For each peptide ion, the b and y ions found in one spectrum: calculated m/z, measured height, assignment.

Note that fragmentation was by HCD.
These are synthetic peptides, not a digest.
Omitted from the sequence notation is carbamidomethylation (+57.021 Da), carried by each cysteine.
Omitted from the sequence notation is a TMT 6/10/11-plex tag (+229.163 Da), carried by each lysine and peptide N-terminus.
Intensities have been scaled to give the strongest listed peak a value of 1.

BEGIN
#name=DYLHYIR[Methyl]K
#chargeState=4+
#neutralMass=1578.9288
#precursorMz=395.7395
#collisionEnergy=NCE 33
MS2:
#1 273.700 | 0.01 = y2++
#2 320.538 | 0.34 = y5+++
#3 330.242 | 0.14 = y3++
#4 345.197 | 0.66 = b1+
#5 358.232 | 0.01 = y6+++
#6 376.276 | 0.12 = y1+
#7 379.705 | 0.08 = b4++
#8 411.774 | 1.00 = y4++
#9 412.587 | 0.03 = y7+++
#10 461.237 | 0.02 = b5++
#11 480.303 | 0.86 = y5++
#12 508.260 | 0.86 = b2+
#13 536.845 | 0.08 = y6++
#14 618.377 | 0.03 = y7++
#15 621.345 | 0.45 = b3+
#16 758.403 | 0.01 = b4+
END

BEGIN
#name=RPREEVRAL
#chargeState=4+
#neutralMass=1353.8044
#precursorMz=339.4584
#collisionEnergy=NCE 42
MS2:
#1 132.102 | 0.64 = y1+
#2 193.639 | 0.62 = b1++
#3 203.139 | 0.18 = y2+
#4 213.813 | 0.18 = b3+++
#5 242.166 | 0.18 = b2++
#6 256.827 | 0.48 = b4+++
#7 299.842 | 1.00 = b5+++
#8 320.216 | 0.24 = b3++
#9 332.864 | 0.18 = b6+++
#10 359.240 | 0.58 = y3+
#11 384.738 | 0.13 = b4++
#12 386.271 | 0.17 = b1+
#13 449.259 | 0.33 = b5++
#14 458.309 | 0.65 = y4+
#15 483.324 | 0.27 = b2+
#16 485.277 | 0.41 = y8++
#17 498.793 | 0.56 = b6++
#18 587.351 | 0.28 = y5+
#19 716.394 | 0.22 = y6+
END

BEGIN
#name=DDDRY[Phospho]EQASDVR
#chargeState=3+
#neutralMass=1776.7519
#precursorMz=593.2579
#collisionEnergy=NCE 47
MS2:
#1 175.119 | 0.44 = y1+
#2 274.187 | 1.00 = y2+
#3 345.197 | 0.09 = b1+
#4 366.180 | 0.04 = b4++
#5 460.224 | 0.16 = b2+
#6 476.246 | 0.03 = y4+
#7 487.695 | 0.02 = b5++
#8 547.283 | 0.03 = y5+
#9 552.216 | 0.04 = b6++
#10 575.251 | 0.11 = b3+
#11 602.261 | 0.02 = y9++
#12 616.245 | 0.03 = b7++
#13 675.342 | 0.02 = y6+
#14 804.385 | 0.02 = y7+
END

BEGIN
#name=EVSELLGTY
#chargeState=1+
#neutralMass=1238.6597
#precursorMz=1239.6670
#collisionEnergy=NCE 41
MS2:
#1 182.081 | 0.02 = y1+
#2 359.213 | 1.00 = b1+
#3 458.281 | 0.46 = b2+
#4 545.313 | 0.62 = b3+
#5 674.356 | 0.90 = b4+
#6 787.440 | 0.14 = b5+
#7 900.524 | 0.02 = b6+
#8 957.545 | 0.01 = b7+
END

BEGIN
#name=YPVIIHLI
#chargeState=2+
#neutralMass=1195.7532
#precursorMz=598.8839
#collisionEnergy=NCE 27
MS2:
#1 245.186 | 0.03 = y2+
#2 382.245 | 0.15 = y3+
#3 393.234 | 0.04 = b1+
#4 476.795 | 1.00 = b6++
#5 495.329 | 0.03 = y4+
#6 533.337 | 0.59 = b7++
#7 589.355 | 0.03 = b3+
#8 702.439 | 0.14 = b4+
#9 804.534 | 0.01 = y7+
#10 815.523 | 0.38 = b5+
#11 952.582 | 0.03 = b6+
END

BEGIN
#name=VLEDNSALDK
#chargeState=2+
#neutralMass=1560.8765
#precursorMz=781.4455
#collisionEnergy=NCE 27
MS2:
#1 329.239 | 0.51 = b1+
#2 376.276 | 1.00 = y1+
#3 442.323 | 0.22 = b2+
#4 491.303 | 0.19 = y2+
#5 571.365 | 0.23 = b3+
#6 604.387 | 0.12 = y3+
#7 675.424 | 0.11 = y4+
#8 686.392 | 0.55 = b4+
#9 762.456 | 0.12 = y5+
#10 800.435 | 0.10 = b5+
#11 876.499 | 0.44 = y6+
#12 887.467 | 0.09 = b6+
#13 958.504 | 0.12 = b7+
#14 991.526 | 0.17 = y7+
#15 1071.588 | 0.11 = b8+
#16 1120.568 | 0.16 = y8+
#17 1186.615 | 0.53 = b9+
#18 1233.652 | 0.33 = y9+
END